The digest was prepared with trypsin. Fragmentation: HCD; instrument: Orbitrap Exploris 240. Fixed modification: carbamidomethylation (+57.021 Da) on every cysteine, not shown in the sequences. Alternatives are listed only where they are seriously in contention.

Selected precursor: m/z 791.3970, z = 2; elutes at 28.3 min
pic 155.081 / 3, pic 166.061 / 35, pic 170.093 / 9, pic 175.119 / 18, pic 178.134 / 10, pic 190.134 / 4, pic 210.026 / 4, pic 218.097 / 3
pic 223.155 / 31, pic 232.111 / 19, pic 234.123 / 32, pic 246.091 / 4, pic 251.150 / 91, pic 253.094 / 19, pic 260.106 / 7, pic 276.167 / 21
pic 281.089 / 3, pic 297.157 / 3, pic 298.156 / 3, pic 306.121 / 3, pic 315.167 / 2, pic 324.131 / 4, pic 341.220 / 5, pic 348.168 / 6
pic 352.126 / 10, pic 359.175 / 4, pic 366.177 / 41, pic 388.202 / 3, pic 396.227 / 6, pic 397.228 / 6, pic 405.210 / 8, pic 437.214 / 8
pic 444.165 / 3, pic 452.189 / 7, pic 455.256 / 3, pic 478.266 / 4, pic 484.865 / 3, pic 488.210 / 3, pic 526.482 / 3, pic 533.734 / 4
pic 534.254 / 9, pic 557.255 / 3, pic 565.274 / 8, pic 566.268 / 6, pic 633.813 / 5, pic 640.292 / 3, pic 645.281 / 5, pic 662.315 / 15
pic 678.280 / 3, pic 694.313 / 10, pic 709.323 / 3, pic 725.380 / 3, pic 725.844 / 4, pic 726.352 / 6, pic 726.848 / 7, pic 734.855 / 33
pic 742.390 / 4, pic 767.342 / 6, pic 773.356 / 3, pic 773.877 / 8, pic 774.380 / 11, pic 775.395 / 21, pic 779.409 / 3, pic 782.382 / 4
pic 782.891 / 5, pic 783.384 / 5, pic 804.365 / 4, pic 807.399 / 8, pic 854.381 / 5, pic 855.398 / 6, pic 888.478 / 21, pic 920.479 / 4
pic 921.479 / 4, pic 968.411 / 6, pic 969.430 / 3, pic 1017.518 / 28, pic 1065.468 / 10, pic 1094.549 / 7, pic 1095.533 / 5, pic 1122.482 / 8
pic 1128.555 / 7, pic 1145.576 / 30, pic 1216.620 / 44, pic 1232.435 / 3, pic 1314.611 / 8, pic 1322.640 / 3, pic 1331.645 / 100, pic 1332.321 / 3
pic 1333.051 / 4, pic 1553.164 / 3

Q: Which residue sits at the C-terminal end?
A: That is arginine (R).

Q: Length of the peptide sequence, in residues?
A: The peptide is 13 residues long.

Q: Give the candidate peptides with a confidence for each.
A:
#1 LHDAQELLQEETR (very strong, 99%)

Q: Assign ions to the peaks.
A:
y1 175.119
y2 276.167
y3 405.210
y4 534.254
y5 662.315
y6 775.395
y6^2 388.202
y7 888.478
y8 1017.518
y9 1145.576
y10 1216.620
y11 1331.645
y12^2 734.855
b2 251.150
b3 366.177
b4 437.214
b5 565.274
b6 694.313
b7 807.399
b8 920.479
y5-17 645.281
y9-17 1128.555
y11-17 1314.611
y12-18^2 725.844
b3-18 348.168
a2 223.155
a7 779.409
precursor-17^2 782.891
int. HD 253.094
int. HDA 324.131
int. HDAQ 452.189
y12-18^2 iso1 726.352
y12-18^2 iso2 726.848
b8 iso1 921.479